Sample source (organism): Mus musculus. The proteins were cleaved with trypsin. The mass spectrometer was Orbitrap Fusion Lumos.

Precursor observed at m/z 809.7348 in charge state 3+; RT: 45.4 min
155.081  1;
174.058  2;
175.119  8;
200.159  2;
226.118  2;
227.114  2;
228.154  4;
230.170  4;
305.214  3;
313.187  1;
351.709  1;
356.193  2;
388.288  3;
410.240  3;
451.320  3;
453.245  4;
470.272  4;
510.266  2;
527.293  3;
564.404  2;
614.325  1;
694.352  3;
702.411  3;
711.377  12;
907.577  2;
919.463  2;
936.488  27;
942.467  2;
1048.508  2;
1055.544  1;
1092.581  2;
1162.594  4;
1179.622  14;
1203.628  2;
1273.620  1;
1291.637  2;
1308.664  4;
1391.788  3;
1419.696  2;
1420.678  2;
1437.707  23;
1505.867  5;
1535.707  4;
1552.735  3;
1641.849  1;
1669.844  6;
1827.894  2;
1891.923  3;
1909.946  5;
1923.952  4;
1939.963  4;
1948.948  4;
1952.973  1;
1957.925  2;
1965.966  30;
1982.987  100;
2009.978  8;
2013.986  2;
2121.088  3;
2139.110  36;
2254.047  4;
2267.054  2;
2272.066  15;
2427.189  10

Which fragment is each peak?
m/z 175.119: y(1)
m/z 470.272: y(4)
m/z 527.293: y(5)
m/z 614.325: y(6)
m/z 711.377: y(7)
m/z 356.193: y(7)(2+)
m/z 936.488: y(9)
m/z 1092.581: y(10)
m/z 1179.622: y(11)
m/z 1308.664: y(12)
m/z 1437.707: y(13)
m/z 1552.735: y(14)
m/z 2139.110: y(17)
m/z 174.058: b(1)
m/z 1957.925: b(15)
m/z 453.245: y(4)-NH3
m/z 510.266: y(5)-NH3
m/z 694.352: y(7)-NH3
m/z 919.463: y(9)-NH3
m/z 1162.594: y(11)-NH3
m/z 1291.637: y(12)-NH3
m/z 1419.696: y(13)-H2O
m/z 1420.678: y(13)-NH3
m/z 1535.707: y(14)-NH3
m/z 2121.088: y(17)-H2O
m/z 2427.189: prec
m/z 155.081: int PG
m/z 226.118: int PQ
m/z 702.411: int DPGK(+304.21)
m/z 305.214: whole tag

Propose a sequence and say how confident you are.
(+42.01)-MDPGK(+304.21)DEESRPQPSGPPTR
Posterior probability: 0.99
Lower-ranked matches: -

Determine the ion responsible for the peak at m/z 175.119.
At m/z 175.119: y(1), corresponding to the last residue (R), charge 1+.

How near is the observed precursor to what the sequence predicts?
With a calculated m/z of 809.7346, the error comes to +0.2 ppm.

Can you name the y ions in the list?
y1, y4, y5, y6, y7, y9, y10, y11, y12, y13, y14 and y17.

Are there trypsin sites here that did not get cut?
After K5; 1 in total.